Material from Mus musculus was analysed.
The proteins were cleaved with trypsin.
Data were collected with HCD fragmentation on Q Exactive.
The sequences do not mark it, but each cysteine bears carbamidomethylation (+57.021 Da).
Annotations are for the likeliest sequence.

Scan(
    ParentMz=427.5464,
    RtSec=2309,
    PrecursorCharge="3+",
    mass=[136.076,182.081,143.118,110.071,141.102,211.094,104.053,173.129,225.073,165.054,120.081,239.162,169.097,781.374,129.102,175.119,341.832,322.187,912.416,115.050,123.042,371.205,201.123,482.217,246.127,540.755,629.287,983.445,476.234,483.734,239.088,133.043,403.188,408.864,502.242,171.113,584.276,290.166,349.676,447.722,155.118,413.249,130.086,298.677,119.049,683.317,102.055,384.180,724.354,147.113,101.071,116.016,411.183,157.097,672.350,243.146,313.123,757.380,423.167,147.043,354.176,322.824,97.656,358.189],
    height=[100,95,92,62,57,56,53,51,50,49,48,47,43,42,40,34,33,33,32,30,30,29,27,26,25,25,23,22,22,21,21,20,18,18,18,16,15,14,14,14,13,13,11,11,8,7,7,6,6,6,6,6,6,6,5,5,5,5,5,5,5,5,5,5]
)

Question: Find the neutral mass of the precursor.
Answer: 1279.617 Da [(m/z − 1.00728) × 3].

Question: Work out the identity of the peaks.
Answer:
104.053  imm(M)
120.081  imm(F)
133.043  imm(C(cam))
173.129  a2
175.119  y1
201.123  b2
322.187  y2
540.755  y8++
584.276  y9++
724.354  y4
781.374  y5
912.416  y6
983.445  y7

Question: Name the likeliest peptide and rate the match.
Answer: LSPAMGCK[GG]FR
Confidence: 99%